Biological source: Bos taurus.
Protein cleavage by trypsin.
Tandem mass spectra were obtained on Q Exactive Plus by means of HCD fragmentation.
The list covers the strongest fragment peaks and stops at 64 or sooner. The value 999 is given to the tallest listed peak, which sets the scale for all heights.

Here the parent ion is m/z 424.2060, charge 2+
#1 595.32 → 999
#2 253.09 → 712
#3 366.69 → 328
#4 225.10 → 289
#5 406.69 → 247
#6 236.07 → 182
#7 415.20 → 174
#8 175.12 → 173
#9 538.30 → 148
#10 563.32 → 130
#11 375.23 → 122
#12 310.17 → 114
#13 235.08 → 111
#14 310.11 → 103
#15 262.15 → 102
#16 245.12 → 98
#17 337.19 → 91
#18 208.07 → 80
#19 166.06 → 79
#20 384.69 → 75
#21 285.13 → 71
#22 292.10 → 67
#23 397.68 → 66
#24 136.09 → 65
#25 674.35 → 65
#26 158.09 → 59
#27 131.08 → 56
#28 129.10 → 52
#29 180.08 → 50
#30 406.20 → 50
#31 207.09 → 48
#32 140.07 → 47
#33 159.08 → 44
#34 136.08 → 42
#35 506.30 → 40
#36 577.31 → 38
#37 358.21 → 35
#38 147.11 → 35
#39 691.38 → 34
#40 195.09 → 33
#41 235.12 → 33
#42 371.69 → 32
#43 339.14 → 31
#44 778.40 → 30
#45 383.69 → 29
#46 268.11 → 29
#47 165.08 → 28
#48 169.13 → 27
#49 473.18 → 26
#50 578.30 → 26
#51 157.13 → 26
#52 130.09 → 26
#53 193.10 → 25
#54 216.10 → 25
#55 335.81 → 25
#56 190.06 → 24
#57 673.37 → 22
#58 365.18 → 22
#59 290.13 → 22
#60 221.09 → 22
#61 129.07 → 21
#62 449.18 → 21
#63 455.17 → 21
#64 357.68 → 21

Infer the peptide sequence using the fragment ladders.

Precursor: m/z 424.2060; charge: 2+; neutral mass: 846.397 Da.

y ladder, read from the C-terminal end, beginning with water plus a proton (19.018):
y1 175.12: +156.10 = R
y2 262.15: +87.03 = S
y3 375.23: +113.08 = L/I
y4 538.30: +163.07 = Y
y5 595.32: +57.02 = G
Step from the last y ion to MH+: 252.08 = a gap that could be D + H

b series, read from the N-terminus, starting from a proton (1.007):
b2 253.09: +252.08 = a gap that could be D + H
b3 310.11: +57.02 = G
b4 473.18: +163.07 = Y
Beyond the last b ion, up to the whole peptide (MH+, less water): 356.21 = residues left unassigned

Putting the steps together: <252.08>GYLSR. This is not a full sequence. L stands for leucine or isoleucine, which have the same mass.

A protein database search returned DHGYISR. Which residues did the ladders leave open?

252.08 = DH (calculated 252.086)
The peptide's calculated mass is 846.398 Da.

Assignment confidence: 0.99
Matched peaks: 175.12 y1; 262.15 y2; 375.23 y3; 538.30 y4; 595.32 y5; 366.69 y6^2; 253.09 b2; 310.11 b3; 473.18 b4; 158.09 y1-17; 245.12 y2-17; 358.21 y3-17; 577.31 y5-18; 235.08 b2-18; 292.10 b3-18; 455.17 b4-18; 225.10 a2; 415.20 precursor-18^2; 193.10 int(GY-28); 195.09 int(HG); 221.09 int(GY); 136.08 imm. Y